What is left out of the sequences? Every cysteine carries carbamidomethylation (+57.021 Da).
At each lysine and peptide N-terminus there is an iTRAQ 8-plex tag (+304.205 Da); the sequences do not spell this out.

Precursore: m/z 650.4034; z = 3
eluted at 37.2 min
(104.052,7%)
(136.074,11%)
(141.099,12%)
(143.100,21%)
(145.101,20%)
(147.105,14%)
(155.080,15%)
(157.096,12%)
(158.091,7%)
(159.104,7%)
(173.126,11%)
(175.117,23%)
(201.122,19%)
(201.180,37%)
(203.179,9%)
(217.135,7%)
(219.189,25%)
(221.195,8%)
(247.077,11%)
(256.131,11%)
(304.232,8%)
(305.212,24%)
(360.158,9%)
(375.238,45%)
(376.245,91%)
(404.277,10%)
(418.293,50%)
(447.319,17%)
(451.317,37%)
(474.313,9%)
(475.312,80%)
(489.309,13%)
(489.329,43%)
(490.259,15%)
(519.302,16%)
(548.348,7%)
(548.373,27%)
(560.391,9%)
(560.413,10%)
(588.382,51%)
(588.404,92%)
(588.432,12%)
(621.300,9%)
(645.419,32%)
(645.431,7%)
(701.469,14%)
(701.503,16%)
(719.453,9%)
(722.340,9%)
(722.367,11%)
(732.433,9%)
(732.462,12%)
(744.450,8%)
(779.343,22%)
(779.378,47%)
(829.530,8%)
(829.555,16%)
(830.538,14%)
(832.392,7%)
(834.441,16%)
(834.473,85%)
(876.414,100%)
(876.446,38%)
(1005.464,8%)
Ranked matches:
* IAVIQFQISPPK	firm
PTMs: only the fixed ones
Molecular formula: C78[13C]14H153N21[15N]2O22
Monoisotopic mass: 1948.1971 Da
Cleavages seen: 8 of 11
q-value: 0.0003
Fragment annotation:
* 305.212 = intact tag
* 418.293 = b(1)
* 451.317 = y(1)
* 489.329 = b(2)
* 548.373 = y(2)
* 560.413 = a(3)
* 588.404 = b(3)
* 645.419 = y(3)
* 732.462 = y(4)
* 829.555 = b(5)
Probable second peptide in the scan: AVLMDLEPGTMDSIR [z=3] - y(1) 175.117, y(3) 375.238, y(4) 490.259, y(5) 621.300, b(5) 834.473, y(9) 1005.464

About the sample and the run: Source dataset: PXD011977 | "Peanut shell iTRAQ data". The sample material stems from Arachis hypogaea. The sample: run type: fraction series; material: shell; extract: high-pH reversed-phase peptide fraction; itraq channels: mixed treatment conditions. Proteins were subjected to digestion with trypsin. MS instrument: TripleTOF 5600.